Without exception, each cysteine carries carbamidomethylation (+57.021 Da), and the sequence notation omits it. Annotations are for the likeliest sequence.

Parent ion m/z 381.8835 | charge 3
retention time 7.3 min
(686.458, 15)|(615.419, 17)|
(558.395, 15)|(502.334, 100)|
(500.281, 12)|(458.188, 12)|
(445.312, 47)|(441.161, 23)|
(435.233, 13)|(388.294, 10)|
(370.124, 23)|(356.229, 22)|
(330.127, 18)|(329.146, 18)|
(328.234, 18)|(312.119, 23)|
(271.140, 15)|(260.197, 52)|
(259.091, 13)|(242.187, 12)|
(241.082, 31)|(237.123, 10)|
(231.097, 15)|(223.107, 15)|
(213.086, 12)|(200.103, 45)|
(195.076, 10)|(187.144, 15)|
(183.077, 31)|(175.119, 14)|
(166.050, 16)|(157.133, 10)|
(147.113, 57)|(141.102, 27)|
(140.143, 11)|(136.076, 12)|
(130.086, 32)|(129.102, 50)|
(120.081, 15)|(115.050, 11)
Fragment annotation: y1 +K = 147.113 | y2 +L = 260.197 | y3 +K(gg) = 502.334 | y4 +I = 615.419 | y5 +A = 686.458 | b2 +AQ = 200.103 | b3 +E = 329.146 | b4 +E = 458.188 | y1-H2O = 129.102 | y1-NH3 = 130.086 | y2-H2O = 242.187 | b2-NH3 = 183.077 | b3-NH3 = 312.119 | b4-NH3 = 441.161 | internal-EE-CO = 231.097 | internal-EE-H2O = 241.082 | internal-EE = 259.091 | internal-IK(gg)-CO = 328.234 | internal-EEA = 330.127 | internal-IK(gg) = 356.229
Candidate sequences:
* AQEEAIK(gg)LK (0.99)
Formula: C49H86N14O17
Calculated mass: 1142.6295 Da
Precursor mass error: -0.8 ppm
Share of listed intensity explained: 66%
Neutral mass: 1142.629 Da
Order not shown by the fragments: A1-Q2

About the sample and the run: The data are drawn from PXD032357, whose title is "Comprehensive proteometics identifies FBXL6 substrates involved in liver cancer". organism=Mus musculus. The sample: material: liver tissue; health: hepatocellular carcinoma. Enzymatic digestion was performed using trypsin. MS2 spectra: HCD, acquired on Orbitrap Fusion.